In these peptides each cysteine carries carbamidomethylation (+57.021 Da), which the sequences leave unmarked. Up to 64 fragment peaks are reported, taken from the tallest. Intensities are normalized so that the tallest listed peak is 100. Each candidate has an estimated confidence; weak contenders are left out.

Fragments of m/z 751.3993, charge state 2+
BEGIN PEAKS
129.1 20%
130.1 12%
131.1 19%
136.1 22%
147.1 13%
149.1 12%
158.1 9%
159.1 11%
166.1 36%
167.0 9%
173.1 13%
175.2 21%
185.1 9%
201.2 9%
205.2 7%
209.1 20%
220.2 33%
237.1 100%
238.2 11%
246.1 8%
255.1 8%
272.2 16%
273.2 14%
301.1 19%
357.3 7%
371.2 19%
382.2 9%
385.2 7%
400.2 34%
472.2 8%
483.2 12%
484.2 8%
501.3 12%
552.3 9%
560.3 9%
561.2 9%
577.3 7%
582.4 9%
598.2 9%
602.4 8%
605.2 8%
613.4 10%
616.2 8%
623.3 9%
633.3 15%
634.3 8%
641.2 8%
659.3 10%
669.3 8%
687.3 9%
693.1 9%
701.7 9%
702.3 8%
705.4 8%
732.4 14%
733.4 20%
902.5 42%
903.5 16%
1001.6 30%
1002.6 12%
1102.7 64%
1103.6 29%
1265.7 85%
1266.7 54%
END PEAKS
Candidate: VHYTVGTMIEVPR - almost certain, 99%
Formula: C67H108N18O19S; Theoretical neutral mass: 1500.7759 Da; Precursor mass error: +5.4 ppm; Matched intensity: 57%; Cleavages seen: 8 of 12; From protein: Pyruvate, phosphate dikinase (Tb11.02.4150, Q385E1)
Fragment assignments: 136.1 -> immonium Y, 158.1 -> y(1)-NH3, 175.2 -> y(1), 209.1 -> a(2), 237.1 -> b(2), 255.1 -> y(2)-NH3, 272.2 -> y(2), 371.2 -> y(3), 382.2 -> b(3)-H2O, 400.2 -> b(3), 483.2 -> b(4)-H2O or y(4)-NH3, 501.3 -> b(4), 582.4 -> b(5)-H2O, 613.4 -> y(5), 633.3 -> y(11)²⁺, 902.5 -> y(8), 903.5 -> y(8)+i, 1001.6 -> y(9), 1102.7 -> y(10), 1103.6 -> y(10)+i, 1265.7 -> y(11), 1266.7 -> y(11)+i

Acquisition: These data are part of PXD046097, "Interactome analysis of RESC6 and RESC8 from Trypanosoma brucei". The material is from Trypanosoma brucei. Experimental condition: strain: procyclic form 29-13; material: mitochondrial extract; extract: streptavidin pulldown of biotinylated proteins; genotype: RESC6-TurboID, RESC14 RNAi. Protease for the digest: trypsin. The instrument was Orbitrap Fusion Lumos, and the fragmentation method was HCD. Fragments were measured at unit resolution, so match them within 0.5 m/z.